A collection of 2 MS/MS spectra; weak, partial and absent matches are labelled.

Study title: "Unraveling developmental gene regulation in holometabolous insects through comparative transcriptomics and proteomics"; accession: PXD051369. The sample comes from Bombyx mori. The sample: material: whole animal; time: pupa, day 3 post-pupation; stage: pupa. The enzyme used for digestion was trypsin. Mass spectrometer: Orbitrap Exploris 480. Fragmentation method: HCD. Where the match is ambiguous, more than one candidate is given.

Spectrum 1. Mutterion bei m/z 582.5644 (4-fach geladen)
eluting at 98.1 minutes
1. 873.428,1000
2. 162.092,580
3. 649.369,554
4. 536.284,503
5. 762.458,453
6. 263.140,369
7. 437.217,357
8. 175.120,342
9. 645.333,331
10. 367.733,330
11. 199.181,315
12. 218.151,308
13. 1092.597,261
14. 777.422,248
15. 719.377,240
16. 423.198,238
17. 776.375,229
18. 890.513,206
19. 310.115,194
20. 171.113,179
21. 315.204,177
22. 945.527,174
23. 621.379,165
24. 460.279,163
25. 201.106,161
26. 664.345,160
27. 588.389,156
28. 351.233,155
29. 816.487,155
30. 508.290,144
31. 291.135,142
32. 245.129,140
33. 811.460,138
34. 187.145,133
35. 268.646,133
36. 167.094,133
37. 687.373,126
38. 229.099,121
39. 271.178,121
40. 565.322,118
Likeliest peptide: (cam)-LLDHILQPTM(ox)FEDIKEIAK
Probability: 0.55
Other possibilities: LLDH(cam)ILQPTM(ox)FEDIKEIAK 0.25; other 0.20
Measured neutral mass: 2326.228 Da
Ion assignments (top candidate): 649.37 -> b5; 536.28 -> b4; 762.46 -> b6; 218.15 -> y2; 1092.60 -> y9; 719.38 -> y12++; 890.51 -> b7; 171.11 -> b1; 945.53 -> y8; 621.38 -> a5; 460.28 -> y4; 351.23 -> y6++; 816.49 -> y7; 508.29 -> a4; 268.65 -> b4++; 687.37 -> y12-CH4SO++

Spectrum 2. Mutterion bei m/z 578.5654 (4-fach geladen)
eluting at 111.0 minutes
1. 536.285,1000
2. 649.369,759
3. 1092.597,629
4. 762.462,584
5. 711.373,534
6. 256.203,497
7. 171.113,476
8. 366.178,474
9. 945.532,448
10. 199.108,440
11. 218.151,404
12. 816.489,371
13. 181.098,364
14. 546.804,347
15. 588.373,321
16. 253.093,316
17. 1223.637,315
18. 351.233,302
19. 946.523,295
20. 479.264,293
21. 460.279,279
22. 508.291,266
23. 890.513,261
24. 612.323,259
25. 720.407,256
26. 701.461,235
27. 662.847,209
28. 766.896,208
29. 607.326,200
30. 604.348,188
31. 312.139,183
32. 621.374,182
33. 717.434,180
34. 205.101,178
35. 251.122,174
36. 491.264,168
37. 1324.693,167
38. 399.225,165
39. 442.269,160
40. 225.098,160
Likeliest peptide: (cam)-LLDHILQPTMFEDIKEIAK
Probability: 0.75
Other possibilities: LLDH(cam)ILQPTMFEDIKEIAK 0.10; other 0.15
Measured neutral mass: 2310.232 Da
Ion assignments (top candidate): 536.29 -> b4; 649.37 -> b5; 1092.60 -> y9; 711.37 -> y12++; 256.20 -> a2; 171.11 -> b1; 366.18 -> int. LDH; 945.53 -> y8; 199.11 -> int. PT; 218.15 -> y2; 816.49 -> y7; 181.10 -> int. PT-H2O; 546.80 -> y9++; 588.37 -> y5; 253.09 -> int. DH; 1223.64 -> y10; 351.23 -> y6++; 479.26 -> int. LDHI; 460.28 -> y4; 508.29 -> a4; 890.51 -> b7; 612.32 -> y10++; 701.46 -> y6; 662.85 -> y11++; 766.90 -> y13-NH3++; 621.37 -> a5; 1324.69 -> y11; 399.23 -> b3; 442.27 -> y4-H2O; 225.10 -> int. DH-CO